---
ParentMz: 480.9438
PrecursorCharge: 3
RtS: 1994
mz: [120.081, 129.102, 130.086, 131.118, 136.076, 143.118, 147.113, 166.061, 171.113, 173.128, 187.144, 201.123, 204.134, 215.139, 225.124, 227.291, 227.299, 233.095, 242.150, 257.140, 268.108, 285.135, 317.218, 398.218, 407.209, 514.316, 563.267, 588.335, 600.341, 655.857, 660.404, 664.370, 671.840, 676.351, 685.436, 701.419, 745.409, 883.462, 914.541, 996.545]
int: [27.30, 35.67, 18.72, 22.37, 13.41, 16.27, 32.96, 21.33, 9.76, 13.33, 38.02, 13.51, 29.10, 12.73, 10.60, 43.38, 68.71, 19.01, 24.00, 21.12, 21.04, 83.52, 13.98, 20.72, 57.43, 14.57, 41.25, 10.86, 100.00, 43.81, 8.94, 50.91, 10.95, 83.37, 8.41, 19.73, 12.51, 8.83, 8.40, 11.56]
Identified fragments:
ion	m/z
y1	147.113
y2	204.134
y3	317.218
y9	914.541
y10(2+)	514.316
y12(2+)	600.341
y13(2+)	664.370
b2	242.150
y1-H2O	129.102
y1-NH3	130.086
y13-NH3(2+)	655.857
b2-NH3	225.124
Peptide: IQGDLAGRAEILGK 99%
PTMs: none
Calculated monoisotopic mass: 1439.8096 Da
Precursor mass error: -0.0 ppm
Matched intensity: 34%
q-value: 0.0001
Source protein: Junctional adhesion molecule C (JAM3, Q9BX67)
Species: Homo sapiens
Precursor neutral mass: 1439.810 Da
Residues whose order the peaks leave open: G3-D4, A6-I11

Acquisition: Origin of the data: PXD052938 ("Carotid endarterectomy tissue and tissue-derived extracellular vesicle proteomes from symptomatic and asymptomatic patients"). Source species: Homo sapiens. The digesting enzyme was trypsin. Measured on Orbitrap Exploris 480 (HCD).